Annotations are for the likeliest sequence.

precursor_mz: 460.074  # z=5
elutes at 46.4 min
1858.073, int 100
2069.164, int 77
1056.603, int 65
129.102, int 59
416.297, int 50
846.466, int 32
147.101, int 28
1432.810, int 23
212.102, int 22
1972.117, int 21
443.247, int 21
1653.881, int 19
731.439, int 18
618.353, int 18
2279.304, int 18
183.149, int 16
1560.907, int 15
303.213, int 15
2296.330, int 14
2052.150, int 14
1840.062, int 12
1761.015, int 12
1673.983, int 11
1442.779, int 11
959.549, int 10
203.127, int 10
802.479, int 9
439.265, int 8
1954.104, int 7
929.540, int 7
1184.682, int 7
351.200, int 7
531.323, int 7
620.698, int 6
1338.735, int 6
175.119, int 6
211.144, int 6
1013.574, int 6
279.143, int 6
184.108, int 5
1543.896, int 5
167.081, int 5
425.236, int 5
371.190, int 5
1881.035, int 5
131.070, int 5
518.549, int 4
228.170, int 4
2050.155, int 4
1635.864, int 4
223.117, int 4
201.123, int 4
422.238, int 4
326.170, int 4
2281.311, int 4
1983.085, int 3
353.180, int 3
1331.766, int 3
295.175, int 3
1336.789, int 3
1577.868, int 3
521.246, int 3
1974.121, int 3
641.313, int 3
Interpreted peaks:
175.119,y(1) +R
303.213,y(2) +K
416.297,y(3) +L
531.323,y(4) +D
618.353,y(5) +S
731.439,y(6) +L
846.466,y(7) +D
959.549,y(8) +I
1056.603,y(9) +P
1331.766,y(11) +FK
1432.810,y(12) +T
1560.907,y(13) +K
1673.983,y(14) +L
1761.015,y(15) +S
1858.073,y(16) +P
929.540,y(16)++
1972.117,y(17) +N
2069.164,y(18) +P
228.170,b(2) +KV
439.265,b(4) +PN
1881.035,b(17)
1840.062,y(16)-H2O
1954.104,y(17)-H2O
2052.150,y(18)-NH3
211.144,b(2)-NH3
422.238,b(4)-NH3
2296.330,precursor
184.108,internal PN-CO
201.123,internal SL
212.102,internal PN
326.170,internal PID
641.313,internal PIDLSD
Proposed peptide: KVPNPSLKTFKPIDLSDLKR (secure)
Mods: none | Calculated monoisotopic mass: 2295.3315 Da | Backbone bonds with an ion: 17 of 19 | Protein match: Mapk-regulated corepressor-interacting protein 1 (LOC101908069, A0AAA9TQI3) | Position in protein: 69-88 | Taxon: Bos taurus | Measured neutral mass: 2295.334 Da | Order not shown by the fragments: K1-V2, F10-K11

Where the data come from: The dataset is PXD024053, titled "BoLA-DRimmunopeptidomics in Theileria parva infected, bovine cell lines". This one is from Bos taurus. Cell lysis, BoLA-I depletion then BoLA-DR immunoaffinity capture (ILA-21), acid elution, RP-HPLC fractionation with odd/even pooling; nanoLC-MS/MS on PepMap C18, HCD top20 on Orbitrap Fusion Lumos or Q Exactive HF-X. The peptides were analyzed without enzymatic digestion.